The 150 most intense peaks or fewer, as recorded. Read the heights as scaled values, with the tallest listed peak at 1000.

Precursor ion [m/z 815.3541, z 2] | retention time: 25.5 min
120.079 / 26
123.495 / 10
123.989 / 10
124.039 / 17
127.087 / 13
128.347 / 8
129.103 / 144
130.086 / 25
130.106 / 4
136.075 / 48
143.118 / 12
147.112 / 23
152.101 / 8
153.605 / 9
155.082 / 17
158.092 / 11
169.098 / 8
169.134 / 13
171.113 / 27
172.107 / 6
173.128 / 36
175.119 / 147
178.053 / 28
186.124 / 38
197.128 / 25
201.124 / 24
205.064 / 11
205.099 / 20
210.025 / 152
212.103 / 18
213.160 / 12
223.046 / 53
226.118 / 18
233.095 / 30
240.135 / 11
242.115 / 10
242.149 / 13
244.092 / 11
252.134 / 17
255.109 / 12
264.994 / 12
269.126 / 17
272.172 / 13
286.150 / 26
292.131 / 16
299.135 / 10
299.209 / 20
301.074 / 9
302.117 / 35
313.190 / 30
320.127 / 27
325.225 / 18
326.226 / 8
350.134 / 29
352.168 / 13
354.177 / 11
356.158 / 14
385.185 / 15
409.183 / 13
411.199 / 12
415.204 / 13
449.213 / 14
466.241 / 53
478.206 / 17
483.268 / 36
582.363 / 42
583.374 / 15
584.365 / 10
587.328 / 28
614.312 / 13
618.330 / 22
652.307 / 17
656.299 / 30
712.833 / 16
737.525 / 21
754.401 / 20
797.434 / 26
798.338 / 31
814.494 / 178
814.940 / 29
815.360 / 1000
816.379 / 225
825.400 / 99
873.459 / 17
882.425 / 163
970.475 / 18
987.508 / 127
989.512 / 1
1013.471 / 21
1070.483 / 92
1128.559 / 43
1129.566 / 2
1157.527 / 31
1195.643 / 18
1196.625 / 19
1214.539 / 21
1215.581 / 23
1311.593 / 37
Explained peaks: y1-17 at 158.092, y1 at 175.119, b2 at 205.064, int. GGP at 212.103, int. PGS at 242.115, int. PGP at 252.134, b4-64 at 255.109, int. GGPG at 269.126, y2 at 272.172, int. GPGS at 299.135, b6-64 at 409.183, y5-17 at 466.241, y5 at 483.268, y6 at 614.312, y15^2+ at 656.299, y9 at 825.400, y10 at 882.425, y11 at 1013.471, y12 at 1070.483, y13 at 1157.527, y14 at 1214.539, y15 at 1311.593
First choice: GM[Oxidation]GGPGSGMGPGGMGPGPR
Confidence: 99%
Modified residues: oxidation on M2
Calculated monoisotopic mass: 1628.6858 Da
Precursor error: +4.8 ppm
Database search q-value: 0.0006
Precursor neutral mass: 1628.694 Da
Order not shown by the fragments: G1-M2, P11-G13, G15-G17

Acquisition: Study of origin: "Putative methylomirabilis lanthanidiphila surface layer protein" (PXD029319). The sample was prepared from Candidatus Methylomirabilis lanthanidiphila. SDS-boiled, ultracentrifuged S-layer enrichment; urea denaturation, DTT/iodoacetamide, trypsin or chymotrypsin digestion, Oasis HLB desalting; nanoLC C18 gradient, Q Exactive Plus, Top10 DDA. Experimental condition: material: enriched S-layer patches from bioreactor enrichment culture; medium: nitrite mineral medium with methane; extract: S-layer enrichment (SDS boiling, ultracentrifugation). Digestion: trypsin.